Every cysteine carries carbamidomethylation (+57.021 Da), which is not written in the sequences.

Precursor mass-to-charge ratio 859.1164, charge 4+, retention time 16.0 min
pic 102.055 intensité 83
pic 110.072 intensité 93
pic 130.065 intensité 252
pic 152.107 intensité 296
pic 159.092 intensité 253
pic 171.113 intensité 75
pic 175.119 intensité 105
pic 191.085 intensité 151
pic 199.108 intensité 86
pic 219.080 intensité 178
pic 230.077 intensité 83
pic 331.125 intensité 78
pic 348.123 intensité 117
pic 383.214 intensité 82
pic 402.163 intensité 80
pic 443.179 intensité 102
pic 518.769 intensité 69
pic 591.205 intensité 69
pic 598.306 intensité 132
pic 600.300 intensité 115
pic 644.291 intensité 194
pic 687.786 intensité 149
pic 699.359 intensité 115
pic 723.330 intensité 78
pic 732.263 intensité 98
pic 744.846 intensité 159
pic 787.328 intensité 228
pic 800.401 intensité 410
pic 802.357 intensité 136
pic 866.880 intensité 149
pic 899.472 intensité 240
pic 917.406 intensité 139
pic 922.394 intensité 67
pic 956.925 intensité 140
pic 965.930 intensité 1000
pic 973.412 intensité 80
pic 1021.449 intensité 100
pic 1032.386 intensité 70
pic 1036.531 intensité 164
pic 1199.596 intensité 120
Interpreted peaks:
m/z 965.930: y17^2
m/z 800.401: y7
m/z 159.092: W immonium
m/z 899.472: y8
m/z 787.328: b6
m/z 644.291: y17^3
m/z 219.080: b2
m/z 1036.531: y9
m/z 744.846: y13^2
m/z 191.085: a2
m/z 687.786: b11^2
m/z 866.880: y15^2
m/z 956.925: y17-H2O^2
m/z 917.406: y16^2
m/z 802.357: y14^2
m/z 598.306: y5
m/z 1199.596: y10
m/z 348.123: b3
m/z 600.300: y10^2
m/z 699.359: y6
m/z 175.119: y1
m/z 443.179: int(PTED)
m/z 1021.449: y18-H2O^2
m/z 110.072: H immonium
m/z 199.108: int(PT)
m/z 230.077: int(DN)
m/z 102.055: E immonium
m/z 383.214: y3
m/z 402.163: int(TDNA)
m/z 973.412: b7
m/z 331.125: int(TDN)
m/z 723.330: b6-CH4SO
m/z 171.113: int(PT-CO)
m/z 591.205: b5
m/z 518.769: y9^2
Peptide matches:
* M[+15.9949]AEENK[+68.0262]WTDNAEPTEDSSDYHVTTSQHAR (prob. 99%)
PTMs: oxidation on M1 and crotonylation on K6
Elemental formula: C142H209N41O57S
Source protein: Translation initiation factor IF-2 (infB, P0A706)

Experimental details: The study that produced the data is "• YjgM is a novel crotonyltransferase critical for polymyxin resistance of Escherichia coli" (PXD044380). The sample derives from Escherichia coli. Experimental condition: material: whole-cell protein; genotype: wild type; extract: crotonyl-lysine peptide enrichment. Peptides were produced with trypsin as the protease. Fragmentation by HCD; spectra measured on Q Exactive.